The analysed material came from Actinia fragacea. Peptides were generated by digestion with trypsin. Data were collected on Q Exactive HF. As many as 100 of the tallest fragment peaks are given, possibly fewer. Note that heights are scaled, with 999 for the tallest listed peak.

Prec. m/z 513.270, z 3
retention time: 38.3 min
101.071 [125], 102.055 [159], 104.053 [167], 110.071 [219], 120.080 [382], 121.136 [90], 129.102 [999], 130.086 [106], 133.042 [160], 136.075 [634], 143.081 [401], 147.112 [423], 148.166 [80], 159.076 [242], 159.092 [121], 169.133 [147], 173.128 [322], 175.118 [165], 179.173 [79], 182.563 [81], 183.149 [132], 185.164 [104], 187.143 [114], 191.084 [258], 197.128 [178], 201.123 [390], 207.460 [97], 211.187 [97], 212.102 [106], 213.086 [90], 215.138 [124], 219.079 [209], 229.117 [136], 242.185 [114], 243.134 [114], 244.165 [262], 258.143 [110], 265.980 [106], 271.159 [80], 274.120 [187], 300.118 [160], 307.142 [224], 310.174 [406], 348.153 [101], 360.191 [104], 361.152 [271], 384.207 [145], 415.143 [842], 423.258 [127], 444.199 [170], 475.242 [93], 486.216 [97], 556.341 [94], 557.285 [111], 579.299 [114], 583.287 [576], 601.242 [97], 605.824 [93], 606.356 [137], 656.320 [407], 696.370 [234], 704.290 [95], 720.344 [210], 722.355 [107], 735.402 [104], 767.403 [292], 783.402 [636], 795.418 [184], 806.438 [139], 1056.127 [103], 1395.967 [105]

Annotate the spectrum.
147.112,y1 +K
310.174,y2 +Y
423.258,y3 +I
583.287,y4 +C(cam)
696.370,y5 +I
783.402,y6 +S
242.185,b2 +LK
656.320,b6
129.102,y1-H2O
130.086,y1-NH3
300.118,internal-PSD
361.152,internal-SIC(cam)
415.143,internal-PSDD
601.242,internal-PSDDVS
133.042,imm. C(cam)
136.075,imm. Y

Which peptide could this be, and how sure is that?
  LKPSDDVSIC(cam)IYK (prob. 0.99)

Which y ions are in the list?
y1, y2, y3, y4, y5 and y6.

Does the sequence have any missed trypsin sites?
Count: 0.

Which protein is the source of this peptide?
Cystathionine beta-synthase (LOC116305218, A0A6P8IUH2, Actinia tenebrosa), residues 453 to 465.